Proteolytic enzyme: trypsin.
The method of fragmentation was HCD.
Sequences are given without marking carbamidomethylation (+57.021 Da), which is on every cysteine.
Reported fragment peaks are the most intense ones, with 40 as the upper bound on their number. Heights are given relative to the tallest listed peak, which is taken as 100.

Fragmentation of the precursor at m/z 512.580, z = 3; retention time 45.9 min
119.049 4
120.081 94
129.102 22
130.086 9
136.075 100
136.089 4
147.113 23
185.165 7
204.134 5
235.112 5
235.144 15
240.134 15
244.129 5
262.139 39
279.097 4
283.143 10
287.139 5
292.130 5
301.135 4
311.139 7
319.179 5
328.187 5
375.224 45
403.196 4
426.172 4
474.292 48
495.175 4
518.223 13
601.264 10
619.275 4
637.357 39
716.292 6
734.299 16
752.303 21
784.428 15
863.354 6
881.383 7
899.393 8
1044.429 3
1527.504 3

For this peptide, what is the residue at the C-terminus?
K, that is, lysine.

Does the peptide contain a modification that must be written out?
Nope.

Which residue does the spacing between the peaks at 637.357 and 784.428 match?
Gap of 147.071 observed, consistent with residue mass 147.068 for phenylalanine (F).

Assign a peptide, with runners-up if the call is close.
  EKYDTDFYVLDK - 0.99

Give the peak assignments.
120.081: imm(F)
129.102: y1-H2O
130.086: y1-NH3
136.075: imm(Y)
147.113: y1
240.134: b2-H2O
244.129: y2-H2O
262.139: y2
279.097: int. YD
283.143: int. FY-CO
311.139: int. FY
319.179: y5²⁺
328.187: int. VLD
375.224: y3
403.196: b3-H2O
474.292: y4
495.175: int. YDTD
518.223: b4-H2O
619.275: b5-H2O
637.357: y5
734.299: b6-H2O
752.303: b6
784.428: y6
1044.429: b8-H2O

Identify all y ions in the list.
y1, y2, y3, y4, y5 and y6.